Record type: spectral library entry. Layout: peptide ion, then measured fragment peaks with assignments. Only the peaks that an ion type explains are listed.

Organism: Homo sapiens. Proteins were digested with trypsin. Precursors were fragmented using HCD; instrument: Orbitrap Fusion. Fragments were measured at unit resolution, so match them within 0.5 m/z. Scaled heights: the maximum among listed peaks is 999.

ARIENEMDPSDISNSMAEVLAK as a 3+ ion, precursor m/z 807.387
129.2: 116 = y1-18
147.0: 115 = y1
201.1: 144 = y2-17
218.1: 98 = y2
331.3: 120 = y3
341.1: 75 = b3
430.3: 144 = y4
470.3: 86 = b4
559.4: 91 = y5
584.3: 104 = b5
713.4: 263 = b6
731.6: 193 = y14^2
761.5: 164 = y7
844.5: 212 = b7
848.5: 217 = y8
959.5: 999 = b8
960.5: 447 = b8 13C
962.5: 270 = y9
1049.6: 433 = y10
1050.6: 239 = y10 13C
1143.6: 78 = b10
1162.6: 101 = y11
1258.6: 448 = b11
1259.6: 217 = b11 13C
Reliability: 0.99

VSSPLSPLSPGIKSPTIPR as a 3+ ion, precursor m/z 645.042
159.0: 198 = a2
175.1: 234 = y1
256.2: 149 = b3-18
367.2: 239 = y3-18
385.2: 188 = y3
455.1: 103 = y13^3
483.2: 138 = b10^2
486.2: 122 = y4
533.4: 370 = y10^2
554.1: 262 = y16^3
566.3: 227 = y5-17
577.1: 479 = y11^2
583.3: 453 = y5
681.9: 494 = y13^2
725.6: 999 = y14^2
782.1: 334 = y15^2
830.8: 433 = y16^2
874.2: 247 = y17^2
911.6: 96 = y8
917.8: 197 = y18^2
1065.7: 343 = y10
1066.7: 136 = y10 13C
1152.6: 61 = y11
1362.9: 58 = y13
Reliability: 0.99

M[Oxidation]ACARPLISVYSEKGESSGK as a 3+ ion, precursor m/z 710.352
129.2: 587 = y1-18
136.1: 915 = Y immonium
147.2: 183 = y1
204.2: 176 = y2
291.2: 127 = y3
347.0: 171 = y7^2
378.2: 251 = y4
380.2: 102 = b7^2
454.8: 304 = y9^2
536.5: 524 = y10^2
564.3: 721 = y6
565.3: 166 = y6 13C
692.4: 456 = y7
693.4: 253 = y7 13C
704.4: 406 = precursor-18^3
791.2: 213 = y15^2
821.5: 340 = y8
908.5: 999 = y9
909.5: 425 = y9 13C
1071.5: 674 = y10
1072.5: 440 = y10 13C
1170.6: 122 = y11
1171.6: 96 = y11 13C
1221.7: 226 = b11
1257.7: 180 = y12
1258.7: 104 = y12 13C
Reliability: 0.99

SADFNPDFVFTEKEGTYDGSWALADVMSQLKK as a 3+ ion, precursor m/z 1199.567
129.2: 361 = y1-18
274.1: 868 = b3
393.2: 238 = a4
421.2: 201 = b4
517.3: 213 = b5-18
518.1: 227 = b5-17
535.2: 447 = b5
602.4: 205 = y11^2
603.4: 232 = y5
734.4: 236 = y6
747.4: 230 = b7
833.5: 395 = y7
834.4: 198 = y7 13C
948.5: 475 = y8
985.7: 214 = y18^2
1019.6: 763 = y9
1020.5: 341 = y9 13C
1132.6: 460 = y10
1203.8: 606 = y11
1302.9: 999 = y23^2
1325.4: 343 = b24^2
1389.8: 246 = y12
1423.3: 207 = b26-18^2
1425.9: 526 = y25^2
1532.0: 929 = y27^2
Reliability: 0.99